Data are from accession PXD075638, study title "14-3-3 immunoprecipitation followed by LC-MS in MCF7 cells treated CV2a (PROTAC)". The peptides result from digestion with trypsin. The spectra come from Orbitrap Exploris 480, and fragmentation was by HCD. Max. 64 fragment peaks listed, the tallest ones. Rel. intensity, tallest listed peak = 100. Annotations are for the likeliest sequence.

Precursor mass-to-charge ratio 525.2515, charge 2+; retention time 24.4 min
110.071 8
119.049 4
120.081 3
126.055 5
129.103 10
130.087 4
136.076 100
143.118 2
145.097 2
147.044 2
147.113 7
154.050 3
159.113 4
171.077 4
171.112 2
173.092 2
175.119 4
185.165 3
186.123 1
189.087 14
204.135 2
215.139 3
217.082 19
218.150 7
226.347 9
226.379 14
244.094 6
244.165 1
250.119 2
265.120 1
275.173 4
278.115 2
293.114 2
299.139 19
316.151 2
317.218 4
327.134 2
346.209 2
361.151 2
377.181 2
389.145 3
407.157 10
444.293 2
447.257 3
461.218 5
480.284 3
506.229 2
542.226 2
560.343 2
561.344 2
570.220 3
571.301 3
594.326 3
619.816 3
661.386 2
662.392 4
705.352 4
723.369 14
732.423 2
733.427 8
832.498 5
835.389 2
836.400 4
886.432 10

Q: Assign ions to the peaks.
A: y1 (147.113); y2 (218.150); y3 (317.218); y4 (480.284); y5 (594.326); y6 (723.369); y7 (886.432); b2 (327.134); b4 (570.220); y1-H2O (129.103); y1-NH3 (130.087); y6-H2O (705.352); a2 (299.139); a4 (542.226); internal-VA-CO (143.118); internal-VA (171.112); internal-EN (244.094); internal-NY-CO (250.119); internal-YE-CO (265.120); internal-NY (278.115); internal-YE (293.114); internal-NYV (377.181); internal-YEN-H2O (389.145); internal-YEN (407.157); internal-ENYV (506.229); imm Y (136.076)

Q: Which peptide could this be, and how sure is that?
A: YYENYVAK
Estimated confidence: almost certain, 99%
Other possibilities: none in contention
Probably co-isolated: SEVATLTAAGK, charge 2, m/z 524.29; its peaks: y2 (204.135); b2 (217.082); y3 (275.173); b3 (316.151); y4 (346.209); y5 (447.257); y6 (560.343); y7 (661.386); y8 (732.423)